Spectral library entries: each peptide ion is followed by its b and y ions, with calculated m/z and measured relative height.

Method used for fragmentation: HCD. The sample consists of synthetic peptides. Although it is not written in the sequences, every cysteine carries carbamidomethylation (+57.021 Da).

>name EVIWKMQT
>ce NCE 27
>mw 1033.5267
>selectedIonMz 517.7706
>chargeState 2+
{120.07, 280} "y1"
{229.12, 460} "b2"
{248.12, 60} "y2"
{342.20, 70} "b3"
{347.17, 30} "y5 2+"
{379.16, 80} "y3"
{403.72, 340} "y6 2+"
{507.26, 519} "y4"
{693.34, 999} "y5"
{787.42, 50} "b6"
{806.42, 629} "y6"
{915.48, 60} "b7"
$$$$

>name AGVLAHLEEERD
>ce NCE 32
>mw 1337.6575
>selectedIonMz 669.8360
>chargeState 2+
{134.04, 350} "y1"
{228.13, 749} "b3"
{290.15, 160} "y2"
{341.22, 270} "b4"
{412.26, 170} "b5"
{419.19, 280} "y3"
{464.21, 679} "y7 2+"
{499.73, 420} "y8 2+"
{549.31, 310} "b6"
{556.27, 390} "y9 2+"
{603.32, 190} "b11 2+"
{605.81, 190} "y10 2+"
{677.27, 460} "y5"
{790.36, 609} "y6"
{927.42, 999} "y7"
{998.45, 899} "y8"
{1111.54, 330} "y9"
$$$$

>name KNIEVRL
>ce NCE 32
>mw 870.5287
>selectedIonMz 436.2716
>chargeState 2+
{132.10, 50} "y1"
{243.15, 40} "b2"
{288.20, 40} "y2"
{356.23, 20} "b3"
{370.72, 20} "b6 2+"
{387.27, 330} "y3"
{485.27, 20} "b4"
{516.31, 400} "y4"
{629.40, 470} "y5"
{743.44, 999} "y6"
$$$$

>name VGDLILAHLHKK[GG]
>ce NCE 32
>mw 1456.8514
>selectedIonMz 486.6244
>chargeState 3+
{157.10, 140} "b2"
{261.16, 190} "y1"
{272.12, 190} "b3"
{388.73, 110} "y5 2+"
{389.25, 200} "y2"
{424.25, 90} "y6 2+"
{480.79, 280} "y7 2+"
{526.31, 260} "y3"
{537.33, 250} "y8 2+"
{593.87, 230} "y9 2+"
{639.39, 120} "y4"
{651.39, 330} "y10 2+"
{679.90, 999} "y11 2+"
{776.45, 270} "y5"
{847.49, 320} "y6"
{960.57, 310} "y7"
{1073.66, 60} "y8"
$$$$

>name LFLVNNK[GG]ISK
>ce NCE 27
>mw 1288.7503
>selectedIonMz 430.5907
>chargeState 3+
{147.11, 230} "y1"
{234.14, 699} "y2"
{261.16, 999} "b2"
{295.19, 20} "y4 2+"
{347.23, 549} "y3"
{352.21, 30} "y5 2+"
{374.24, 240} "b3"
{409.23, 100} "y6 2+"
{458.76, 250} "y7 2+"
{473.31, 40} "b4"
{515.31, 350} "y8 2+"
{588.84, 200} "y9 2+"
{589.37, 250} "y4"
{701.40, 20} "b6"
{703.41, 260} "y5"
{817.45, 899} "y6"
{916.52, 410} "y7"
{943.54, 30} "b7"
{1029.61, 30} "y8"
$$$$

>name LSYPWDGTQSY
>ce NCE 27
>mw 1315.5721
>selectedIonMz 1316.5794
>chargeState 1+
{397.17, 20} "y3"
{461.24, 20} "b4"
{555.24, 10} "y5"
{647.32, 30} "b5"
{670.27, 50} "y6"
{762.35, 70} "b6"
{819.37, 20} "b7"
{856.35, 30} "y7"
{920.41, 40} "b8"
{953.40, 999} "y8"
{1048.47, 40} "b9"
{1116.46, 240} "y9"
{1135.51, 30} "b10"
$$$$

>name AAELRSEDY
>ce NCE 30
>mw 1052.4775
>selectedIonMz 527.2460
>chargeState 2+
{143.08, 669} "b2"
{182.08, 569} "y1"
{272.12, 240} "b3"
{297.11, 300} "y2"
{385.21, 10} "b4"
{436.71, 40} "b8 2+"
{456.21, 20} "y7 2+"
{491.73, 30} "y8 2+"
{541.31, 130} "b5"
{628.34, 40} "b6"
{669.28, 290} "y5"
{757.38, 280} "b7"
{782.37, 529} "y6"
{872.41, 609} "b8"
{911.41, 999} "y7"
{982.45, 230} "y8"
$$$$